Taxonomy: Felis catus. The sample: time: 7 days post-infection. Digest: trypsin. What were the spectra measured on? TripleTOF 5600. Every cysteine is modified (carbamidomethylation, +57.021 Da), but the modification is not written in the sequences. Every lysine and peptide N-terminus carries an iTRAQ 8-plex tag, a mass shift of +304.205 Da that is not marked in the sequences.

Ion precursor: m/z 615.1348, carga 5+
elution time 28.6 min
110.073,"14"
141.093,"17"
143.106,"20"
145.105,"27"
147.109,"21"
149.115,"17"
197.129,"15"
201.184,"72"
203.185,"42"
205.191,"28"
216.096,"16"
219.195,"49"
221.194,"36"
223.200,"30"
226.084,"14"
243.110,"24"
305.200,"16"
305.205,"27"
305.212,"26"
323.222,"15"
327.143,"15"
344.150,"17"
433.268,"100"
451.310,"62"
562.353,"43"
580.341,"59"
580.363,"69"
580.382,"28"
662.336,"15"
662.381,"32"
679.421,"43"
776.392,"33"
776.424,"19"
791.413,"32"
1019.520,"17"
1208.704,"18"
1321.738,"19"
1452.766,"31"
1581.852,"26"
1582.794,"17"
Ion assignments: 451.310 (y1), 580.363 (y2), 679.421 (y3), 433.268 (b1), 776.424 (b4), 1208.704 (b5), 662.381 (b6²⁺), 1452.766 (b7), 1581.852 (b8), 791.413 (b8²⁺), 562.353 (y2-H2O), 305.212 (intact tag)
Assignment: QLDDKDEEINQQSQLVEK - 99%
Modified residues: only the fixed ones
Mass error: -5.7 ppm
Backbone bonds with an ion: 9 of 17
Neutral mass: 3070.638 Da
Order not fixed by the main ion series: L2-D4, I9-L15